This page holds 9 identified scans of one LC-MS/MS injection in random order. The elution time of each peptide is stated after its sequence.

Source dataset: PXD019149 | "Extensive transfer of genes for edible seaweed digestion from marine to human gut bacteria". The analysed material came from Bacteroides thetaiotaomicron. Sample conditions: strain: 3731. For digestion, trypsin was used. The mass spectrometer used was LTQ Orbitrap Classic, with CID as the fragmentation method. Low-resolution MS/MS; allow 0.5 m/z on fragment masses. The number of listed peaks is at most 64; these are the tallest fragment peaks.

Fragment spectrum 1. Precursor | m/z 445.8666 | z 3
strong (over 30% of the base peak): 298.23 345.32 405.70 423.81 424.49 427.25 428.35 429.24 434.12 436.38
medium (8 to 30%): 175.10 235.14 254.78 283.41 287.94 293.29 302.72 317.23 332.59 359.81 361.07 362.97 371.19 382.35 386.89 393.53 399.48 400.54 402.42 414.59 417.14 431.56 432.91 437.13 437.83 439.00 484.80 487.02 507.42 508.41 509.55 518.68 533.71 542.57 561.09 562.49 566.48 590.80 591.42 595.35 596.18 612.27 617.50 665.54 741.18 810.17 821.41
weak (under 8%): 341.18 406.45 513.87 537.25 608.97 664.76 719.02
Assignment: FSDFDESYGLR
Certainty: 99%
Ion assignments:
m/z 175.10: y1+
m/z 235.14: b2+
m/z 298.23: y5++
m/z 345.32: y3+
m/z 362.97: y6++
m/z 371.19: b6++
m/z 405.70: b7-H2O++
m/z 414.59: b7++
m/z 595.35: y5+
m/z 612.27: b5+
m/z 741.18: b6+
Elution time: 54.4 minutes

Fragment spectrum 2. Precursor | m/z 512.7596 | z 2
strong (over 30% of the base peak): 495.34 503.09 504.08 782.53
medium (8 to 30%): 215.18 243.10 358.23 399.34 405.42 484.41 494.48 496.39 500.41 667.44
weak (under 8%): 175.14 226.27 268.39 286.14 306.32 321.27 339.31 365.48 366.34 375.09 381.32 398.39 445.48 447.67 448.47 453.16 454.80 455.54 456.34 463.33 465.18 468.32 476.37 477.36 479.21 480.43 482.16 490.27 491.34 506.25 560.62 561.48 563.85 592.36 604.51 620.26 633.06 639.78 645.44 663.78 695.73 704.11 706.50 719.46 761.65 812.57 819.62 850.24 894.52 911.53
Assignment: LEDYVVMR
Certainty: 99%
Ion assignments:
m/z 175.14: y1+
m/z 215.18: a2+
m/z 243.10: b2+
m/z 306.32: y2+
m/z 358.23: b3+
m/z 405.42: y3+
m/z 620.26: b5+
m/z 667.44: y5+
m/z 719.46: b6+
m/z 782.53: y6+
m/z 894.52: y7-NH3+
m/z 911.53: y7+
Elution time: 44.1 minutes

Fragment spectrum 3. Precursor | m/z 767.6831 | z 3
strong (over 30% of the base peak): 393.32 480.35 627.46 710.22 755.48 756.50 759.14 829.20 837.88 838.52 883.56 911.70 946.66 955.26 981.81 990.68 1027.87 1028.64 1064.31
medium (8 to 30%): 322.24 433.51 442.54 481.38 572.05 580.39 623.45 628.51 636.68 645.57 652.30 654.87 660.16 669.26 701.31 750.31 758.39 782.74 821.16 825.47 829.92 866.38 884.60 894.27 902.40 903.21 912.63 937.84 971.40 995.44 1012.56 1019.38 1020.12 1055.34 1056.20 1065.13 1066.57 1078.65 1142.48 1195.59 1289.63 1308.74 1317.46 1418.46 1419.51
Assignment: FVNNTNHAEDFEQQFSAFR
Certainty: 99%
Ion assignments:
m/z 322.24: y2+
m/z 393.32: y3+
m/z 442.54: y7++
m/z 480.35: y4+
m/z 481.38: y4+ 13C
m/z 580.39: y9++
m/z 627.46: y5+
m/z 628.51: y5+ 13C
m/z 645.57: b11++
m/z 710.22: b12++
m/z 755.48: y6+
m/z 837.88: b14++
m/z 883.56: y7+
m/z 884.60: y7+ 13C
m/z 911.70: b15++
m/z 955.26: b16++
m/z 971.40: y16++
m/z 990.68: b17++
m/z 1012.56: y8+
m/z 1027.87: y17++
m/z 1064.31: b18++
m/z 1142.48: b10+
m/z 1289.63: b11+
Elution time: 62.4 minutes

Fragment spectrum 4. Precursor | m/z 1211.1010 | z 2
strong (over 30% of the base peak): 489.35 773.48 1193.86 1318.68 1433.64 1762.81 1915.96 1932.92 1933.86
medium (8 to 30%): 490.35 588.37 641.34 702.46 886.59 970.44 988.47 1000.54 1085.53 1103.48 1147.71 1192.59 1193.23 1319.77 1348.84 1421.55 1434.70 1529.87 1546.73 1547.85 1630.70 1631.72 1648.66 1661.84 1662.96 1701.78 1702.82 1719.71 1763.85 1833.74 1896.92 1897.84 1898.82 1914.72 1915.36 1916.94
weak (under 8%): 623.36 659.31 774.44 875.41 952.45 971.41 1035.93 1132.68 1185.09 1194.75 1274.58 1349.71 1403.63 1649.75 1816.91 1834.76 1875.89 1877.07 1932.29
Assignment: GTTQGTITDIDGNFNLANVPSSAK
Certainty: 99%
Ion assignments:
m/z 489.35: y5+
m/z 490.35: y5+ 13C
m/z 588.37: y6+
m/z 641.34: b7-H2O+
m/z 659.31: b7+
m/z 702.46: y7+
m/z 773.48: y8+
m/z 774.44: y8+ 13C
m/z 875.41: b9+
m/z 886.59: y9+
m/z 970.44: b10-H2O+
m/z 988.47: b10+
m/z 1000.54: y10+
m/z 1085.53: b11-H2O+
m/z 1103.48: b11+
m/z 1147.71: y11+
m/z 1274.58: b13+
m/z 1318.68: y13+
m/z 1319.77: y13+ 13C
m/z 1403.63: b14-H2O+
m/z 1421.55: b14+
m/z 1433.64: y14+
m/z 1434.70: y14+ 13C
m/z 1546.73: y15+
m/z 1547.85: y15+ 13C
m/z 1630.70: b16-H2O+
m/z 1631.72: b16-NH3+
m/z 1648.66: b16+
m/z 1649.75: b16+ 13C
m/z 1661.84: y16+
m/z 1662.96: y16+ 13C
m/z 1701.78: b17-H2O+
m/z 1719.71: b17+
m/z 1762.81: y17+
m/z 1763.85: y17+ 13C
m/z 1816.91: b18-NH3+
m/z 1833.74: b18+
m/z 1834.76: b18+ 13C
m/z 1875.89: y18+
m/z 1877.07: y18+ 13C
m/z 1915.96: b19-NH3+
m/z 1916.94: b19-NH3+ 13C
m/z 1932.92: b19+
m/z 1933.86: b19+ 13C
Elution time: 62.9 minutes

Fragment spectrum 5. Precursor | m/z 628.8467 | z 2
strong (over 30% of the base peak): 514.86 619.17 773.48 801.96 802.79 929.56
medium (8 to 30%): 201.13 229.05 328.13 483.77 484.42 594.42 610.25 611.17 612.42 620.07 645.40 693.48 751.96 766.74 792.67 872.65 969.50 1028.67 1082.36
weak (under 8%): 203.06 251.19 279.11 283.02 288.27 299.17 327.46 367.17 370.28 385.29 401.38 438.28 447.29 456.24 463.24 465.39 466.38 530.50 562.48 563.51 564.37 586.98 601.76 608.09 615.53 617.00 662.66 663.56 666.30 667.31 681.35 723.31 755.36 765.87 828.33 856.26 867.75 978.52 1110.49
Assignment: DLVGVQDELLR
Certainty: 99%
Ion assignments:
m/z 201.13: a2+
m/z 229.05: b2+
m/z 288.27: y2+
m/z 328.13: b3+
m/z 367.17: b4-H2O+
m/z 385.29: b4+
m/z 401.38: y3+
m/z 465.39: y8++
m/z 484.42: b5+
m/z 514.86: y9++
m/z 530.50: y4+
m/z 594.42: b6-H2O+
m/z 612.42: b6+
m/z 645.40: y5+
m/z 773.48: y6+
m/z 872.65: y7+
m/z 929.56: y8+
m/z 969.50: b9+
m/z 1028.67: y9+
Elution time: 64.1 minutes

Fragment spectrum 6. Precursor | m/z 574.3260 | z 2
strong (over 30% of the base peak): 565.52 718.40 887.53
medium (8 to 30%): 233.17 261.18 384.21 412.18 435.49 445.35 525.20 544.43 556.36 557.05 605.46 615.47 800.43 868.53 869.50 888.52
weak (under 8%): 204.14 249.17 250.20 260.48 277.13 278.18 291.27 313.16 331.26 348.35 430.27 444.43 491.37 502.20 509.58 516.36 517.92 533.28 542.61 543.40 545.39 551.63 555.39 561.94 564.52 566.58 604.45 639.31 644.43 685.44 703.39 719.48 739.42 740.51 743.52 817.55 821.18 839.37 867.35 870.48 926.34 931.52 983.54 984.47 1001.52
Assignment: LFSGQAVNALK
Certainty: 99%
Ion assignments:
m/z 233.17: a2+
m/z 261.18: b2+
m/z 331.26: y3+
m/z 348.35: b3+
m/z 435.49: y9-H2O++
m/z 444.43: y9++
m/z 445.35: y4+
m/z 516.36: b5-NH3+
m/z 517.92: y10++
m/z 533.28: b5+
m/z 544.43: y5+
m/z 545.39: y5+ 13C
m/z 565.52: precursor-H2O++
m/z 604.45: b6+
m/z 615.47: y6+
m/z 685.44: b7-H2O+
m/z 703.39: b7+
m/z 743.52: y7+
m/z 800.43: y8+ or b8-NH3+
m/z 817.55: b8+
m/z 869.50: y9-H2O+
m/z 887.53: y9+
m/z 888.52: b9+
m/z 983.54: b10-H2O+
m/z 984.47: b10-NH3+
m/z 1001.52: b10+
Elution time: 43.7 minutes

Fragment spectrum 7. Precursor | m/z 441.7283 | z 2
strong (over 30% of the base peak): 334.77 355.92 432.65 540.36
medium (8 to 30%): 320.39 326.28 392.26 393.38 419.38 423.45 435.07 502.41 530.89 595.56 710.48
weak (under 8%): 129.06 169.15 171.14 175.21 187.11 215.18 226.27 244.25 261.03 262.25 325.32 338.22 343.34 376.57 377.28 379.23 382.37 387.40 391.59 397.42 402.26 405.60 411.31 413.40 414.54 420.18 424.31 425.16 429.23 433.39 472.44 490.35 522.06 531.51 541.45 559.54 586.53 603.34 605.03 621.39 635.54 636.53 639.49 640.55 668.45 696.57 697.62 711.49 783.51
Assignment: VDKFMSR
Certainty: 99%
Ion assignments:
m/z 175.21: y1+
m/z 215.18: b2+
m/z 244.25: y2-H2O+
m/z 325.32: b3-H2O+
m/z 326.28: b3-NH3+
m/z 334.77: y5++
m/z 343.34: b3+
m/z 392.26: y6++
m/z 432.65: precursor-H2O++
m/z 472.44: b4-H2O+
m/z 490.35: b4+
m/z 540.36: y4+
m/z 541.45: y4+ 13C
m/z 621.39: b5+
m/z 668.45: y5+
m/z 783.51: y6+
Elution time: 21.1 minutes

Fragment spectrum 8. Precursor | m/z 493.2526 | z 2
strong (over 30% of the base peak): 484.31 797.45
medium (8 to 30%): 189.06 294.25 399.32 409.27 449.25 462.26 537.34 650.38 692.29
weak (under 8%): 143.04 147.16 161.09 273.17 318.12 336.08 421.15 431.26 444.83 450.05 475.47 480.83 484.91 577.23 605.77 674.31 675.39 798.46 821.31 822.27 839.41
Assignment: STFLQDFK
Certainty: 99%
Ion assignments:
m/z 147.16: y1+
m/z 161.09: a2+
m/z 189.06: b2+
m/z 294.25: y2+
m/z 318.12: b3-H2O+
m/z 336.08: b3+
m/z 399.32: y6++
m/z 409.27: y3+
m/z 431.26: b4-H2O+
m/z 449.25: b4+
m/z 450.05: b4+ 13C
m/z 484.31: precursor-H2O++
m/z 537.34: y4+
m/z 577.23: b5+
m/z 650.38: y5+
m/z 674.31: b6-H2O+
m/z 692.29: b6+
m/z 797.45: y6+
m/z 798.46: y6+ 13C
m/z 839.41: b7+
Elution time: 54.3 minutes

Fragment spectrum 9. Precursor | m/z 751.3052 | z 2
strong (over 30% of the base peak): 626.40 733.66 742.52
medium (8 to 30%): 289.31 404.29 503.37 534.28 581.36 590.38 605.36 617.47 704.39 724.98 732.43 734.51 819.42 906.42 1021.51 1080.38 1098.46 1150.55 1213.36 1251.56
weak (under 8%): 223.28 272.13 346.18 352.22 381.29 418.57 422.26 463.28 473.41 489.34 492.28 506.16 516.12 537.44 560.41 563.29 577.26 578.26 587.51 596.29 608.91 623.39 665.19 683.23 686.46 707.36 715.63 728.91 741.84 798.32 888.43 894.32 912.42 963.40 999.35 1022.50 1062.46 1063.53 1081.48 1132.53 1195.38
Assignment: SYTEDSDNSVDNR
Certainty: 99%
Ion assignments:
m/z 223.28: a2+
m/z 272.13: y2-NH3+
m/z 289.31: y2+
m/z 352.22: b3+
m/z 404.29: y3+
m/z 463.28: b4-H2O+
m/z 503.37: y4+
m/z 578.26: b5-H2O+
m/z 590.38: y5+
m/z 596.29: b5+
m/z 617.47: y11-H2O++
m/z 626.40: y11++
m/z 683.23: b6+
m/z 686.46: y6-H2O+
m/z 704.39: y6+
m/z 742.52: precursor-H2O++
m/z 798.32: b7+
m/z 819.42: y7+
m/z 888.43: y8-H2O+
m/z 894.32: b8-H2O+
m/z 906.42: y8+
m/z 912.42: b8+
m/z 999.35: b9+
m/z 1021.51: y9+
m/z 1022.50: y9+ 13C
m/z 1098.46: b10+
m/z 1132.53: y10-H2O+
m/z 1150.55: y10+
m/z 1251.56: y11+
Elution time: 20.1 minutes